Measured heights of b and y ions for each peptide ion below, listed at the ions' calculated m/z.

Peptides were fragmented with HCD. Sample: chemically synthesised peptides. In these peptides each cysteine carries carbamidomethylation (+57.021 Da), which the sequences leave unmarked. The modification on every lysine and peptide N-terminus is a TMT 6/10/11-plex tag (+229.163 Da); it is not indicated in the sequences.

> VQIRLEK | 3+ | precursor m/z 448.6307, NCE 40
253.163 ... 13.0 [y2++]
329.239 ... 55.0 [b1+]
363.745 ... 20.0 [b4++]
376.276 ... 59.0 [y1+]
387.755 ... 3.0 [y4++]
420.287 ... 2.0 [b5++]
444.297 ... 5.0 [y5++]
457.297 ... 100.0 [b2+]
484.808 ... 9.0 [b6++]
505.318 ... 53.0 [y2+]
508.327 ... 13.0 [y6++]
570.381 ... 30.0 [b3+]
618.402 ... 44.0 [y3+]
968.609 ... 1.0 [b6+]

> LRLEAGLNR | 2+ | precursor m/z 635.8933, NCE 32
175.119 ... 100.0 [y1+]
499.355 ... 12.5 [b2+]
530.305 ... 50.0 [y5+]
548.837 ... 25.0 [b8++]
741.482 ... 37.5 [b4+]
772.431 ... 37.5 [y7+]
982.625 ... 12.5 [b7+]
1096.668 ... 100.0 [b8+]

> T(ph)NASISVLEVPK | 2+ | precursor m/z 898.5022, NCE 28
376.276 ... 6.0 [y1+]
411.184 ... 18.0 [b1+]
473.328 ... 100.0 [y2+]
525.227 ... 4.0 [b2+]
572.397 ... 17.0 [y3+]
596.264 ... 9.0 [b3+]
683.296 ... 2.0 [b4+]
701.440 ... 9.0 [y4+]
796.380 ... 6.0 [b5+]
814.524 ... 12.0 [y5+]
883.412 ... 2.0 [b6+]
913.592 ... 4.0 [y6+]
982.481 ... 2.0 [b7+]
1000.624 ... 11.0 [y7+]
1095.565 ... 4.0 [b8+]
1113.708 ... 3.0 [y8+]
1200.740 ... 4.0 [y9+]
1224.607 ... 8.0 [b9+]
1271.777 ... 2.0 [y10+]
1323.676 ... 14.0 [b10+]
1385.820 ... 6.0 [y11+]

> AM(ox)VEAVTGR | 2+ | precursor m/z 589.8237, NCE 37
175.119 ... 100.0 [y1+]
232.140 ... 14.1 [y2+]
301.207 ... 40.8 [b1+]
333.188 ... 11.3 [y3+]
448.243 ... 8.5 [b2+]
503.294 ... 76.1 [y5+]
547.311 ... 22.5 [b3+]
632.336 ... 31.0 [y6+]
676.354 ... 31.0 [b4+]
731.405 ... 62.0 [y7+]
747.391 ... 47.9 [b5+]
846.459 ... 29.6 [b6+]
878.440 ... 11.3 [y8+]
947.507 ... 11.3 [b7+]

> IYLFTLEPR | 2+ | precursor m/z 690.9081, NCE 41
175.119 ... 31.0 [y1+]
272.172 ... 100.0 [y2+]
343.254 ... 33.0 [b1+]
401.214 ... 1.0 [y3+]
506.318 ... 31.0 [b2+]
514.298 ... 2.0 [y4+]
615.346 ... 3.0 [y5+]
619.402 ... 29.0 [b3+]
762.414 ... 6.0 [y6+]
766.470 ... 21.0 [b4+]
867.518 ... 18.0 [b5+]
875.499 ... 5.0 [y7+]
980.602 ... 3.0 [b6+]
1038.562 ... 12.0 [y8+]
1109.644 ... 3.0 [b7+]

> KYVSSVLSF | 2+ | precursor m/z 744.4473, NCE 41
166.086 ... 15.0 [y1+]
253.118 ... 13.0 [y2+]
468.800 ... 59.0 [b4++]
512.316 ... 100.0 [b5++]
561.850 ... 23.0 [b6++]
587.428 ... 13.0 [b1+]
618.392 ... 5.0 [b7++]
750.491 ... 8.0 [b2+]
849.560 ... 6.0 [b3+]
936.592 ... 9.0 [b4+]
1023.624 ... 11.0 [b5+]
1122.692 ... 3.0 [b6+]

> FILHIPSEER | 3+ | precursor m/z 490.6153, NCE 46
175.119 ... 26.0 [y1+]
304.162 ... 24.0 [y2+]
309.148 ... 1.0 [y5++]
377.239 ... 77.0 [b1+]
433.204 ... 2.0 [y3+]
490.323 ... 100.0 [b2+]
520.236 ... 12.0 [y4+]
603.407 ... 57.0 [b3+]
617.289 ... 32.0 [y5+]
730.373 ... 2.0 [y6+]
740.466 ... 2.0 [b4+]

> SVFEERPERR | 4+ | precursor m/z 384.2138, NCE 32
166.114 ... 15.0 [y2++]
175.119 ... 48.0 [y1+]
238.477 ... 12.0 [y5+++]
279.161 ... 19.0 [y4++]
281.491 ... 75.0 [y6+++]
317.202 ... 72.0 [b1+]
331.220 ... 5.0 [y2+]
357.212 ... 8.0 [y5++]
373.528 ... 10.0 [y8+++]
416.271 ... 100.0 [b2+]
421.733 ... 16.0 [y6++]
453.912 ... 5.0 [b9+++]
486.254 ... 32.0 [y7++]
489.266 ... 3.0 [b6++]
557.315 ... 6.0 [y4+]
559.789 ... 41.0 [y8++]
563.339 ... 31.0 [b3+]
602.314 ... 9.0 [b8++]
609.323 ... 11.0 [y9++]
680.365 ... 3.0 [b9++]
692.382 ... 32.0 [b4+]
821.424 ... 4.0 [b5+]

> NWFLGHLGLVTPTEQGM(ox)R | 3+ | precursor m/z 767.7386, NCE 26
175.119 ... 2.1 [y1+]
417.692 ... 6.4 [y7++]
468.216 ... 4.3 [y8++]
492.766 ... 100.0 [b6++]
507.234 ... 4.3 [y4+]
549.308 ... 61.7 [b7++]
577.819 ... 91.5 [b8++]
634.361 ... 95.8 [b9++]
659.345 ... 2.1 [y12++]
677.361 ... 4.3 [b3+]
683.895 ... 78.7 [b10++]
727.875 ... 4.3 [y13++]
734.419 ... 42.6 [b11++]
756.385 ... 4.3 [y14++]
790.445 ... 8.5 [b4+]
834.377 ... 55.3 [y7+]
847.466 ... 25.5 [b5+]
897.991 ... 2.1 [b14++]
935.425 ... 42.6 [y8+]
984.525 ... 8.5 [b6+]
1034.494 ... 21.3 [y9+]
1147.578 ... 4.3 [y10+]
1204.599 ... 23.4 [y11+]
1317.683 ... 4.3 [y12+]